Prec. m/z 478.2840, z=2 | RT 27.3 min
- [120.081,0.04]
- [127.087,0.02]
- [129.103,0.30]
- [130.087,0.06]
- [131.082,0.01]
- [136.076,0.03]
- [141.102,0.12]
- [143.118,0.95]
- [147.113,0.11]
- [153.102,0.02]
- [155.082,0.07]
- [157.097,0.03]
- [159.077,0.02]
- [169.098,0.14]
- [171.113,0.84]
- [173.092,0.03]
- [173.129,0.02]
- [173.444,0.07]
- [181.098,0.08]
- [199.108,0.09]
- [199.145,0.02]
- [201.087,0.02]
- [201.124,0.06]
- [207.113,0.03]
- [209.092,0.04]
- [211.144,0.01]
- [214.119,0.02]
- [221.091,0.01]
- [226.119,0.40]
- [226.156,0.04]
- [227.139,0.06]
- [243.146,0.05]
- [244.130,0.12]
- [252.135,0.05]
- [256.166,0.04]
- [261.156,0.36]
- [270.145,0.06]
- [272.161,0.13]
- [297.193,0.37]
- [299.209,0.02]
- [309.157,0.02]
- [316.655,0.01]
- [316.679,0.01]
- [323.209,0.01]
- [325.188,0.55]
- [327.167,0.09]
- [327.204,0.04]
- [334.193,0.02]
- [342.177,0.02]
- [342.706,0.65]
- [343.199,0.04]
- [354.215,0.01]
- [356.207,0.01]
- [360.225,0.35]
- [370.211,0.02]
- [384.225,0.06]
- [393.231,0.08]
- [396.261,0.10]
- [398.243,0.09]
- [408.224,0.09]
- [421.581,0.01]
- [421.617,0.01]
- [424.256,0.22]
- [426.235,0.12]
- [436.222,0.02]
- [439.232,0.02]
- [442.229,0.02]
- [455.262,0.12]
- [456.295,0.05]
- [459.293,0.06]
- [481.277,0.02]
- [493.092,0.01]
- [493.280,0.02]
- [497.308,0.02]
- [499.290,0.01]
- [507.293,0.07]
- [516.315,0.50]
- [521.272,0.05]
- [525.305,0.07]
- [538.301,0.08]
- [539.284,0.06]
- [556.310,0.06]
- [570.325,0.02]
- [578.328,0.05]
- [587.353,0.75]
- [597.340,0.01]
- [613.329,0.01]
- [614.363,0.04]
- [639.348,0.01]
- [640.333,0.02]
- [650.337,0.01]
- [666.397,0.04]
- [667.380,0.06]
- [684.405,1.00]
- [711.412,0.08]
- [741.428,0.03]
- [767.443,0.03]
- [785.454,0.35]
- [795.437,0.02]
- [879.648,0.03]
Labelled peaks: [(684.41, "y7+"), (143.12, "a2+"), (171.11, "b2+"), (587.35, "y6+"), (342.71, "y7++"), (325.19, "internal-PAGV"), (516.32, "y5+"), (226.12, "internal-PAG"), (261.16, "y2+"), (785.45, "y8+"), (360.23, "y3+"), (129.10, "y1-H2O+"), (424.26, "internal-PAGVV"), (169.10, "internal-PA"), (272.16, "b3+"), (141.10, "internal-PA-CO"), (244.13, "y2-NH3+"), (147.11, "y1+"), (199.11, "internal-TP"), (327.17, "internal-TPAG"), (538.30, "internal-PAGVVN"), (181.10, "internal-TP-H2O"), (393.23, "y8++"), (667.38, "y7-NH3+"), (201.12, "internal-VT"), (459.29, "y4+"), (130.09, "y1-NH3+"), (270.15, "internal-TPA"), (384.23, "y8-H2O++"), (243.15, "y2-H2O+"), (252.14, "internal-TPA-H2O"), (578.33, "b7-H2O+"), (256.17, "internal-GVV"), (343.20, "y3-NH3+"), (327.20, "internal-AGVV"), (767.44, "y8-H2O+"), (157.10, "internal-GV"), (214.12, "internal-VN"), (570.33, "y6-NH3+"), (334.19, "y7-NH3++"), (199.15, "internal-VV"), (153.10, "b2-H2O+"), (370.21, "internal-GVVN"), (173.13, "internal-VT-CO"), (499.29, "y5-NH3+")]
Candidate: AVTPAGVVNK
Estimated confidence: almost certain, 99%
Monoisotopic mass: 954.5498 Da; Precursor error: +3.8 ppm; Explained intensity: 79%; Backbone bonds with an ion: 8 of 9; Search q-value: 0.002; Protein match: 7-dehydrocholesterol reductase (DHCR7, Q9UBM7); Protein's organism: Homo sapiens; Neutral mass: 954.553 Da; Order not fixed by the main ion series: A1-V2

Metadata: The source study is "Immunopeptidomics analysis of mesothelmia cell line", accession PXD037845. The sample is from Homo sapiens. HLA class I immunopeptidome of a patient-derived epithelioid mesothelioma cell line, explored to find candidate tumor antigens (cancer testis antigens, endogenous retrovirus-derived and modified peptides) for vaccines. HLA-I peptides were immunoprecipitated from one cell line and fractionated into 10 pooled RP-HPLC fractions, each analysed by LC-MS/MS. Cryomilled cells lysed in IGEPAL buffer; HLA-I complexes captured with W6/32 antibody, eluted with 10% acetic acid, RP-HPLC fractionated into 48 fractions concatenated to 10; nanoLC C18 Orbitrap Fusion DDA, HCD, no enzyme. Keep in mind that nobody digested this sample with a protease before measuring it. The experiment used Orbitrap Fusion as its mass spectrometer.